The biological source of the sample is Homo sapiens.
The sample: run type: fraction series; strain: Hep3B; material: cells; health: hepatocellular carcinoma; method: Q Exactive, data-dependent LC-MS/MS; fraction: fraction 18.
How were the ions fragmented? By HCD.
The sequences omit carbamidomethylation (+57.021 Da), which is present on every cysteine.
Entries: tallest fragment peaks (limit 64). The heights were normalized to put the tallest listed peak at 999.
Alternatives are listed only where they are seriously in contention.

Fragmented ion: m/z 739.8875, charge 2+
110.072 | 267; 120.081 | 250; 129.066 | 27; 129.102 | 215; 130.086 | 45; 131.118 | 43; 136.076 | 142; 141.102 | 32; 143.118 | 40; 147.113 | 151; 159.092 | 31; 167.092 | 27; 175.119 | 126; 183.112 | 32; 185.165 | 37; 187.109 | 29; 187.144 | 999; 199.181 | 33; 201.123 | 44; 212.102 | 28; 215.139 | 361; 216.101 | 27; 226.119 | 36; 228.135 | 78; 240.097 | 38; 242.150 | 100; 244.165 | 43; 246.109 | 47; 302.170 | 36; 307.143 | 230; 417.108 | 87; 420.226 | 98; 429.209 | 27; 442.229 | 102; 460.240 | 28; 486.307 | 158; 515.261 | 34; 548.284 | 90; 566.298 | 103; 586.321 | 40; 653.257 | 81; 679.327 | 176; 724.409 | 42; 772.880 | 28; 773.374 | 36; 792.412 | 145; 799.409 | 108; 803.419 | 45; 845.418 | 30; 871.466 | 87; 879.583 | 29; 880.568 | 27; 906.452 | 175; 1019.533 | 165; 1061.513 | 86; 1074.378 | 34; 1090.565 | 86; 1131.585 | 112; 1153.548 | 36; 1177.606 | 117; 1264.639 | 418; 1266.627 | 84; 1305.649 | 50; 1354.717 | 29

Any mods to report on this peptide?
Modifications to report: none.

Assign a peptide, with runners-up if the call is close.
{"TISSALNLMQICK": "99%"}

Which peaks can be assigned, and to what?
129.102 [y1-18], 130.086 [y1-17], 147.113 [y1], 183.112 [int(IS-18)], 187.144 [a2], 201.123 [int(IS)], 215.139 [b2], 228.135 [int(LN)], 242.150 [int(QI)], 246.109 [int(SSA)], 302.170 [b3], 307.143 [y2], 420.226 [y3], 442.229 [b5-18], 460.240 [b5], 548.284 [y4], 679.327 [y5], 792.412 [y6], 906.452 [y7], 1019.533 [y8], 1090.565 [y9], 1177.606 [y10], 1264.639 [y11]